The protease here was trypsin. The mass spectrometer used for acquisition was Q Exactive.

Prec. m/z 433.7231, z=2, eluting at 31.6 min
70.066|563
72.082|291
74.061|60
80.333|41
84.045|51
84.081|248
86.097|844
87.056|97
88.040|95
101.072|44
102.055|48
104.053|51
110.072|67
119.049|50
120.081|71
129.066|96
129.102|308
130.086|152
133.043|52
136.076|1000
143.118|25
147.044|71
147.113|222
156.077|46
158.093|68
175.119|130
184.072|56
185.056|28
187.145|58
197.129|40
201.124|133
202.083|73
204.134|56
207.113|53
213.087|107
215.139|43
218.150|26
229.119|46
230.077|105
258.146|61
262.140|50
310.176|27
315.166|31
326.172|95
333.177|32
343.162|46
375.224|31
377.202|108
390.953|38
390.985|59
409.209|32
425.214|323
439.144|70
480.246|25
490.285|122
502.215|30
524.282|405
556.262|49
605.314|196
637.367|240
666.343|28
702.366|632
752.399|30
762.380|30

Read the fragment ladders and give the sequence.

The neutral mass calculated from the precursor m/z 433.7231 and charge 2+ is 865.432 Da.

y series, read from the C-terminus, beginning at water plus a proton (19.018):
y1 175.119: +156.101 = R
y3 425.214: +250.095 = maybe S + Y; order not shown
y4 524.282: +99.068 = V
y5 637.367: +113.085 = L/I
y6 752.399: +115.032 = D
Gap between the last y ion and the whole peptide (MH+): 114.04 = N

b ladder from the N-terminus, baseline proton = 1.007:
b2 230.077: +229.070 = maybe D + N; order not shown
b3 343.162: +113.085 = L/I

Together the steps give NDLV[gap 250.095]R, with each open stretch written as its mass. L is written for L/I.

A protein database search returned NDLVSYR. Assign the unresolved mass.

- SY: calculated 250.095, observed 250.095
Whole peptide: calculated 865.429 Da, measured 865.432.

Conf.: 0.98
Fragment ions:
mz,ion
175.119,y_1
425.214,y_3
524.282,y_4
637.367,y_5
752.399,y_6
230.077,b_2
343.162,b_3
158.093,y_1-NH3
87.056,a_1
202.083,a_2
315.166,a_3
201.124,int(DL-CO)
229.119,int(DL)
72.082,Imm-V
86.097,Imm-L/I
88.040,Imm-D
136.076,Imm-Y